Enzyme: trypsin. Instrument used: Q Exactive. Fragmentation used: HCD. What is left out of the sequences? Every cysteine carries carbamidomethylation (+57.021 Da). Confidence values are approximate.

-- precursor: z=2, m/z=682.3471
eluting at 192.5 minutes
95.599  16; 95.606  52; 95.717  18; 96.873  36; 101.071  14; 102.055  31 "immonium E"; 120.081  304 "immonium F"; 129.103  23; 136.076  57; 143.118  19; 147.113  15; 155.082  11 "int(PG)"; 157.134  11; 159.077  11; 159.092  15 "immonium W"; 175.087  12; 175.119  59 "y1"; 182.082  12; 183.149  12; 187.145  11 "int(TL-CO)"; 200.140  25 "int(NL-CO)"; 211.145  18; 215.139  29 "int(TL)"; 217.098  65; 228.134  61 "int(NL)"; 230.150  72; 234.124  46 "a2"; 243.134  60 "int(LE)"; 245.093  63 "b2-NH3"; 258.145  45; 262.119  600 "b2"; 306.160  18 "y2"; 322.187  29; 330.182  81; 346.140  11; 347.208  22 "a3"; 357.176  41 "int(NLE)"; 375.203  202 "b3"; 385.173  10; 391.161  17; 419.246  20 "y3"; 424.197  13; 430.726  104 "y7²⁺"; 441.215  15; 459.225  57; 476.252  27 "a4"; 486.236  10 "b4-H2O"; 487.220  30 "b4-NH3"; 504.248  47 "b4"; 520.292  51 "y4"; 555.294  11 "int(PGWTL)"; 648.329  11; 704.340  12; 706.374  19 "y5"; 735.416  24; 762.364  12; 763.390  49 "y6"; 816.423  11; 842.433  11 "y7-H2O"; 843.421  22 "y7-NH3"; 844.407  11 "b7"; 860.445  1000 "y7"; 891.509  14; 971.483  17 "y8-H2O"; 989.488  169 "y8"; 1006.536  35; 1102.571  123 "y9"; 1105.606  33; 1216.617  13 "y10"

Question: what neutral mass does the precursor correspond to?
1362.680 Da [(m/z − 1.00728) × 2].

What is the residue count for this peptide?
A total of 11 residues.

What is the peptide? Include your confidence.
{"FNLEPGWTLMR": "almost certain"}

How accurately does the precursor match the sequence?
The error is +3.1 ppm relative to the theoretical m/z of 682.3450.

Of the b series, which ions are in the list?
b2, b3, b4 and b7.